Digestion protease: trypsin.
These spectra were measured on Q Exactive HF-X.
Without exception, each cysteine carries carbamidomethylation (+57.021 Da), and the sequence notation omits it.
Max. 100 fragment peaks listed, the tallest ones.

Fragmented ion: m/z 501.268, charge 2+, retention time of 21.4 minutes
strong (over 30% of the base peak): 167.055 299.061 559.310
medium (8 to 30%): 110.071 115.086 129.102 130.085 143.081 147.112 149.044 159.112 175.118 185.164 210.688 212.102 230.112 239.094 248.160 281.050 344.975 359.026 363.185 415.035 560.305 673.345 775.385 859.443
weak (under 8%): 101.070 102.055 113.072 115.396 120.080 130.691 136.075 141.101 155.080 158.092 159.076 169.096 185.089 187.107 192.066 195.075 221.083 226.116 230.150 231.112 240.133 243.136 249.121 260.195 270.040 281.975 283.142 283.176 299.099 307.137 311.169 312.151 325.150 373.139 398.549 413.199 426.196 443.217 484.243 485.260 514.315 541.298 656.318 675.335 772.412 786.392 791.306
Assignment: AASVNPVDTK, 0.99
Mods: none | Elemental formula: C42H72N12O16 | Observed mass: 1000.521 Da | Order not shown by the fragments: P6-V7
Explained peaks:
147.112: y(1)
248.160: y(2)
363.185: y(3)
559.310: y(5)
673.345: y(6)
772.412: y(7)
859.443: y(8)
143.081: b(2)
230.112: b(3)
443.217: b(5)
129.102: y(1)-H2O
130.085: y(1)-NH3
230.150: y(2)-H2O
541.298: y(5)-H2O
656.318: y(6)-NH3
212.102: b(3)-H2O
311.169: b(4)-H2O
426.196: b(5)-NH3
115.086: a(2)
312.151: internal-PVD
413.199: internal-PVDT